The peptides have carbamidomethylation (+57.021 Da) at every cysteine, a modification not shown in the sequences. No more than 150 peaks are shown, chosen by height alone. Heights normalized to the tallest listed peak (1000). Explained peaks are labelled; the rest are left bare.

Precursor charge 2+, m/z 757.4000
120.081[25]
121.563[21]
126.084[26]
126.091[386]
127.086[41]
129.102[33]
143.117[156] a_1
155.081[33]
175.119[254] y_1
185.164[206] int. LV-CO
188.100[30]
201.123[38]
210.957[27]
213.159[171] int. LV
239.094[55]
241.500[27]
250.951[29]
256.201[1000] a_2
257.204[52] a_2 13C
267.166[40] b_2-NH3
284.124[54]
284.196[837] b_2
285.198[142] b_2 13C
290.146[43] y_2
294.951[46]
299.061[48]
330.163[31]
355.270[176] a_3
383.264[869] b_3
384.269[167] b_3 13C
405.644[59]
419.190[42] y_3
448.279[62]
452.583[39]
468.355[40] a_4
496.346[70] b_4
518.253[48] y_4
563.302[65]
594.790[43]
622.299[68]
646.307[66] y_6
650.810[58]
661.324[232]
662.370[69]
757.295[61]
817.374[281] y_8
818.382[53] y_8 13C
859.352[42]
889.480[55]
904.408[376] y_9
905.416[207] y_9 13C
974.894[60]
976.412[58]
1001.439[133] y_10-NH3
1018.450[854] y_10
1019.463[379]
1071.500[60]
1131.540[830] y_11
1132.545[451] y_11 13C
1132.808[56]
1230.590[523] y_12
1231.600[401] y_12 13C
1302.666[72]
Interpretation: (ac)-KLVINSGNGAVEDR
Confidence: highly likely
Close rivals: K(ac)LVINSGNGAVEDR - less likely
The doubt is over which residue is modified.
Elemental formula: C63H108N20O23
Calculated monoisotopic mass: 1512.7896 Da
Precursor mass error: -2.8 ppm
Share of listed intensity explained: 77%
Bonds covered: 10 of 13

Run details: The specimen is from Homo sapiens. The peptides result from digestion with trypsin. Fragmentation method: HCD.